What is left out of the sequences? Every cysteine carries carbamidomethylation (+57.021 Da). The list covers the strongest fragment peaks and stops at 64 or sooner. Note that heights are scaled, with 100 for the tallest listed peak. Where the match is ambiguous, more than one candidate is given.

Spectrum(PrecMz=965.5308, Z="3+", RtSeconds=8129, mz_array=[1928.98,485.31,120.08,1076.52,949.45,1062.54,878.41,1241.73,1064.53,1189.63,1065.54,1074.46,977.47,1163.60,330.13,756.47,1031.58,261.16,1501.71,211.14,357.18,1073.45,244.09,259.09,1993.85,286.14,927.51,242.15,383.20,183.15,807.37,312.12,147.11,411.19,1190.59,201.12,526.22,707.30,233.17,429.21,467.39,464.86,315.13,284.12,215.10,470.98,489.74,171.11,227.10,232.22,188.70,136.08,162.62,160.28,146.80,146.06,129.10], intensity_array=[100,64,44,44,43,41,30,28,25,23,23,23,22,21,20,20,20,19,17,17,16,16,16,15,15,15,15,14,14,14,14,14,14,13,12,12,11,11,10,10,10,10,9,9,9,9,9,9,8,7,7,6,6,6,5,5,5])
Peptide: LTTSLM[Oxidation]QADVIFIGFPIFQASIPGALK
Reliability: 90%
Modified residues: oxidation on M6; Elemental formula: C136H216N30O37S; Monoisotopic mass: 2893.5663 Da; Matched intensity: 31%; Backbone bonds with an ion: 8 of 26; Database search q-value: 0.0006; Observed mass: 2893.571 Da; Residues whose order the peaks leave open: L1-D9, F12-F15, P16-I17, F18-Q19, A20-I22, P23-L26
Interpreted peaks: immonium F 120.08 | y1-H2O 129.10 | y1 147.11 | internal GAL 242.15 | internal ADV 286.14 | internal QAD 315.13 | y5 485.31 | y8 756.47 | b9 977.47 | y10 1031.58 | b10 1076.52 | b11 1189.63 | y12 1241.73
Apparently also in the isolation window: EEAVDPDDIEM[Oxidation]LQDLVLAATNEAMNK, charge 3, m/z 964.12; its peaks: b2 259.09 | y2 261.16 | b3 330.13 | y7 807.37 | y8 878.41 | y9 949.45

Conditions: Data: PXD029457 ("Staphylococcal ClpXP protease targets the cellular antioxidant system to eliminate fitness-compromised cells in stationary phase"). Source species: Staphylococcus aureus. The protease used was trypsin. MS/MS acquired on Orbitrap Fusion Lumos.